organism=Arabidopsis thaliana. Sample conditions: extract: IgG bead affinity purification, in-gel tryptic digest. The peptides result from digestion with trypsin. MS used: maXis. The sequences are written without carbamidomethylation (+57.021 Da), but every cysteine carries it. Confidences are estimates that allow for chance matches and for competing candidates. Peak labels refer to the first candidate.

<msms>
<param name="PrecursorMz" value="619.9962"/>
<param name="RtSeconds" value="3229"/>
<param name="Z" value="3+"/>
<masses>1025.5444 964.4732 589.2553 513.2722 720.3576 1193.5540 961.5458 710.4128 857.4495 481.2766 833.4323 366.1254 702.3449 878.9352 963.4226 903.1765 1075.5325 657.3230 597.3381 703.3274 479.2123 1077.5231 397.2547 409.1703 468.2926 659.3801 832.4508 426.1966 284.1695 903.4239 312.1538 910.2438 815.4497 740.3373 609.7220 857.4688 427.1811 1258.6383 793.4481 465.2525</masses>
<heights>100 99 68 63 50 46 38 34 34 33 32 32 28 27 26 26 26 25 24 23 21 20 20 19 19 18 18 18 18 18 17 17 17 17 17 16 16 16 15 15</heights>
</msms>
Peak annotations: 284.1695: y2 +HK, 397.2547: y3 +L, 468.2926: y4 +A, 597.3381: y5 +E, 710.4128: y6 +L, 857.4495: y7 +M(+15.99), 1025.5444: y9 +PA, 513.2722: y9++, 720.3576: b6, 833.4323: b7 +I, 793.4481: y7-CH4SO, 961.5458: y9-CH4SO, 481.2766: y9-CH4SO++, 312.1538: b3-NH3, 426.1966: b4-H2O, 427.1811: b4-NH3, 589.2553: b5-H2O, 702.3449: b6-H2O, 703.3274: b6-NH3, 366.1254: int SDY, 479.2123: int LSDY
Assignment: QLSDYIIPAM(+15.99)LEALHK - 99%
Precursor error: -2.1 ppm
Bond coverage: 8 of 15
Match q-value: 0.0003